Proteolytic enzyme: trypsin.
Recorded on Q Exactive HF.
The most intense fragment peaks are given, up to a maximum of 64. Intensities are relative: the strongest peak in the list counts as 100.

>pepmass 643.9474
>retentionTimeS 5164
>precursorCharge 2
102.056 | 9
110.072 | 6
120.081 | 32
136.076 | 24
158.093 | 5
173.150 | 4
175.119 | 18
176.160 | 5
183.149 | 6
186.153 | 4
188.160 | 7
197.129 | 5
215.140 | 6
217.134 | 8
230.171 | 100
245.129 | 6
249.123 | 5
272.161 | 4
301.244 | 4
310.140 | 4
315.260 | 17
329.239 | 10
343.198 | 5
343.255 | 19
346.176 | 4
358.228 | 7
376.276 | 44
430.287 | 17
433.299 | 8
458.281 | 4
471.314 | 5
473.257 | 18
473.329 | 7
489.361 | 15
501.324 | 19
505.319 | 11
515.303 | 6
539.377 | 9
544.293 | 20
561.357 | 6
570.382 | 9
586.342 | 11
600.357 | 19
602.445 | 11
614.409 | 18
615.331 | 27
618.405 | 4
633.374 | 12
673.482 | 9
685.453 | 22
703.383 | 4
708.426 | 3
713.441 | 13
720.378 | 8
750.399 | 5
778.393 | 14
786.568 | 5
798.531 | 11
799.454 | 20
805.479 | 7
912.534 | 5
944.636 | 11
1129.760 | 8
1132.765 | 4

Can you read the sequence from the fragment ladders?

Since the precursor at m/z 643.9474 has charge 2+, its neutral mass is 1285.880 Da.

Series: y; read from: C-terminus; start: water plus a proton (19.018):
y1 376.276: +357.258 = K(+229.16)
y2 489.361: +113.085 = L/I
y3 602.445: +113.084 = L/I
y4 673.482: +71.037 = A
y5 786.568: +113.086 = L/I
y7 944.636: +158.068 = perhaps A + S, or G + T (order unknown)
Last y -> MH+ (whole peptide): 342.25 = L/I with the terminal +229.16

b ions read from the N-terminal end; the starting point is a proton (1.007):
b1 343.255: +342.248 = L/I with the terminal +229.16
b2 430.287: +87.032 = S
b3 501.324: +71.037 = A
b4 614.409: +113.085 = L/I
b6 798.531: +184.122 = perhaps A + L/I (order unknown)
Whole peptide (MH+, less water) minus the last b ion: 470.35 = perhaps K(+229.16) + L/I (order unknown)

The spectrum matches [+229.1629]-ISALALLK[+229.1629], whose calculated mass is 1285.874 Da. The steps do not tell L from I, so the letters chosen there are not shown by the ladders.

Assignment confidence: 99%
Ion assignments: 230.171 [whole tag] | 376.276 [y1] | 343.255 [b1] | 501.324 [b3] | 614.409 [b4] | 315.260 [a1] | 430.287 [b2] | 489.361 [y2] | 798.531 [b6] | 944.636 [y7] | 602.445 [y3] | 673.482 [y4] | 473.329 [a3] | 786.568 [y5] | 343.198 [int SALA] | 272.161 [int SAL]